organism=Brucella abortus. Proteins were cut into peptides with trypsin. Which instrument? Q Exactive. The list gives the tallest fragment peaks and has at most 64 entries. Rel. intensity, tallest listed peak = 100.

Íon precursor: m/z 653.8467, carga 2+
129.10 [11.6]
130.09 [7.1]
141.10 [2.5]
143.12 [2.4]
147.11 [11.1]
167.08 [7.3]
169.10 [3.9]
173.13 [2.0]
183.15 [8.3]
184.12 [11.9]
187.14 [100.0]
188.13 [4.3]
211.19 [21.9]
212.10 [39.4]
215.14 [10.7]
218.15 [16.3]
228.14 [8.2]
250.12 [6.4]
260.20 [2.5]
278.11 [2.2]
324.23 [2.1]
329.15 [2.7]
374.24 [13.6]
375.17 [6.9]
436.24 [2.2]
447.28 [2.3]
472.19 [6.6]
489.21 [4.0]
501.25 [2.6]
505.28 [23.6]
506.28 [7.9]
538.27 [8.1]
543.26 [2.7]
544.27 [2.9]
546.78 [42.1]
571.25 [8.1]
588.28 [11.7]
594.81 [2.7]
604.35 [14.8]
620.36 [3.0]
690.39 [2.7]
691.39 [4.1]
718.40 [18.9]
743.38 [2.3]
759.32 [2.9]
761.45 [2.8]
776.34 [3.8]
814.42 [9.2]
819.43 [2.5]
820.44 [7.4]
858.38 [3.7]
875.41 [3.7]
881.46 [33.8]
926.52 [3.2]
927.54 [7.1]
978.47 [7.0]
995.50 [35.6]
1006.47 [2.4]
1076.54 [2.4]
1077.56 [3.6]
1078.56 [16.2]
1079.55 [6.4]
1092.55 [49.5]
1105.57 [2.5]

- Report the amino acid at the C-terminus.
  Lysine [K].

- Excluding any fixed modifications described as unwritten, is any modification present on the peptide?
  The answer is no.

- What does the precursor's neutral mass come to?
  (m/z − 1.00728) × 2 = 1305.679 Da.

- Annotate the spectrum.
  {"y1 +K": 147.11, "y2 +A": 218.15, "y4 +GV": 374.24, "y5 +M": 505.28, "y6 +V": 604.35, "y7 +N": 718.40, "y8 +Y": 881.46, "y9 +N": 995.50, "y10 +P": 1092.55, "y10²⁺": 546.78, "b2 +TI": 215.14, "y1-H2O": 129.10, "y1-NH3": 130.09, "y9-NH3": 978.47, "y10-NH3²⁺": 538.27, "y11-NH3²⁺": 594.81, "internal PN": 212.10, "internal GVA": 228.14, "internal NY-CO": 250.12, "internal NY": 278.11, "internal PNY": 375.17, "internal PNYN": 489.21, "internal PNYNV": 588.28}

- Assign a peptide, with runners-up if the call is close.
  1. TIPNYNVMGVAK, probability 0.99